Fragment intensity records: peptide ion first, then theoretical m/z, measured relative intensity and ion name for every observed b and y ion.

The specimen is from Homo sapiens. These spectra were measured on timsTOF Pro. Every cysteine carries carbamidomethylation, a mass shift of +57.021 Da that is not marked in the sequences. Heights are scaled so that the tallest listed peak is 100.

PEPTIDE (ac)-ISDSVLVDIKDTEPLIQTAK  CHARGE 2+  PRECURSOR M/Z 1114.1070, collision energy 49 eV
(871.4407 100) [b(8)] (899.5197 96) [y(8)] (1115.5942 96) [y(10)] (560.3402 92) [y(5)] (756.4138 92) [b(7)]
(770.4771 87) [y(7)] (1471.8003 86) [y(13)] (319.1976 64) [y(3)] (447.2562 57) [y(4)] (1227.6467 54) [b(11)]
(358.1609 45) [b(3)] (544.2613 39) [b(5)] (445.1929 37) [b(4)] (657.3454 34) [b(6)] (1243.6892 33) [y(11)]
(984.5248 32) [b(9)] (1328.6943 13) [b(12)]

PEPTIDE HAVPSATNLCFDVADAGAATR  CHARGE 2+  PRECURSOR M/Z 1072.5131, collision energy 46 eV
(308.1717 100) [b(3)] (546.2994 72) [y(6)] (664.3413 61) [b(7)] (1598.7268 50) [b(15)] (661.3264 43) [y(7)]
(946.4589 41) [y(10)] (831.4319 39) [y(9)] (1093.5272 37) [y(11)] (1366.6420 37) [y(13)] (209.1033 34) [b(2)]
(492.2565 32) [b(5)] (475.2623 31) [y(5)] (563.2936 31) [b(6)] (732.3635 29) [y(8)] (1051.4989 23) [b(10)]
(1198.5674 21) [b(11)] (1581.7325 17) [y(15)] (1313.5942 16) [b(12)] (1652.7697 16) [y(16)] (1253.5579 9) [y(12)]
(891.4683 7) [b(9)]

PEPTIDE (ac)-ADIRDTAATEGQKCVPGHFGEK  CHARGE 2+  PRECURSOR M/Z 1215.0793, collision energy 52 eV
(785.3788 100) [b(7)] (856.4159 95) [b(8)] (714.3417 39) [b(6)] (333.1768 11) [y(3)] (276.1554 10) [y(2)]
(1158.5724 5) [y(10)] (1573.7428 4) [y(14)] (1143.5277 4) [b(11)] (674.3256 4) [y(6)] (1086.5062 4) [b(10)]
(1271.5862 3) [b(12)] (771.3784 3) [y(7)] (957.4636 3) [b(9)] (1644.7799 1) [y(15)]

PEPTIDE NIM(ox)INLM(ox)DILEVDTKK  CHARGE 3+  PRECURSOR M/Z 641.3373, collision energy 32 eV
(660.8576 100) [y(11) 2+] (832.4775 95) [y(7)] (719.3934 85) [y(6)] (491.2824 70) [y(4)] (717.8791 65) [y(12) 2+]
(774.4211 63) [y(13) 2+] (1207.6239 63) [y(10)] (847.9388 58) [y(14) 2+] (715.3807 55) [b(6)] (602.2966 53) [b(5)]
(1090.5271 49) [b(9)] (945.5615 47) [y(8)] (375.1697 46) [b(3)] (530.7979 43) [y(9) 2+] (488.2537 42) [b(4)]
(862.4161 35) [b(7)] (590.3508 30) [y(5)] (1060.5885 27) [y(9)] (376.2554 24) [y(3)] (1320.7079 23) [y(11)]
(977.4431 19) [b(8)] (228.1343 10) [b(2)]

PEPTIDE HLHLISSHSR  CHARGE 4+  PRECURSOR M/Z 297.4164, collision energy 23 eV
(200.1086 100) [y(3) 2+] (262.1510 91) [y(2)] (251.1503 45) [b(2)] (573.2739 44) [y(5)] (388.2092 39) [b(3)]
(686.3580 38) [y(6)] (399.2099 26) [y(3)] (486.2419 19) [y(4)]

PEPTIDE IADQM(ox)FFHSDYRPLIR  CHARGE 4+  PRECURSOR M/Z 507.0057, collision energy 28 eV
(409.2558 100) [y(6) 2+] (578.8147 60) [y(9) 2+] (249.6736 37) [y(4) 2+] (288.2030 37) [y(2)] (863.4301 34) [y(13) 2+]
(869.4063 33) [b(14) 2+] (428.2140 32) [b(4)] (652.3489 32) [y(10) 2+] (466.7693 31) [y(7) 2+] (799.4008 27) [y(12) 2+]
(817.5043 26) [y(6)] (498.3398 24) [y(4)] (300.1554 24) [b(3)] (654.4410 23) [y(5)] (1019.5632 22) [y(8)]
(725.8831 20) [y(11) 2+] (510.2853 17) [y(8) 2+] (956.4622 13) [y(15) 2+]

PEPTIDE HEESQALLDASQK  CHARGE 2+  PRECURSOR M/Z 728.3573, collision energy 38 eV
(267.1088 100) [b(2)] (396.1514 55) [b(3)] (1060.5634 54) [y(10)] (1318.6486 46) [y(12)] (1189.6060 36) [y(11)]
(973.5313 27) [y(9)]

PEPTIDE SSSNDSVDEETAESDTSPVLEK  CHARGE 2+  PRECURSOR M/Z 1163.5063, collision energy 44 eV
(585.3607 100) [y(5)] (1050.3857 91) [b(10)] (376.1463 71) [b(4)] (389.2395 64) [y(3)] (1276.6267 62) [y(12)]
(672.3926 60) [y(6)] (677.2737 60) [b(7)] (975.4993 60) [y(9)] (1351.5132 58) [b(13)] (921.3432 54) [b(9)]
(1649.7389 46) [y(15)] (1175.5790 43) [y(11)] (792.3006 42) [b(8)] (491.1732 41) [b(5)] (1438.5452 39) [b(14)]
(773.4404 38) [y(7)] (1151.4335 32) [b(11)] (888.4673 27) [y(8)] (1534.7119 26) [y(14)] (276.1554 24) [y(2)]
(1104.5419 24) [y(10)] (1405.6693 24) [y(13)] (578.2053 19) [b(6)] (1222.4706 19) [b(12)]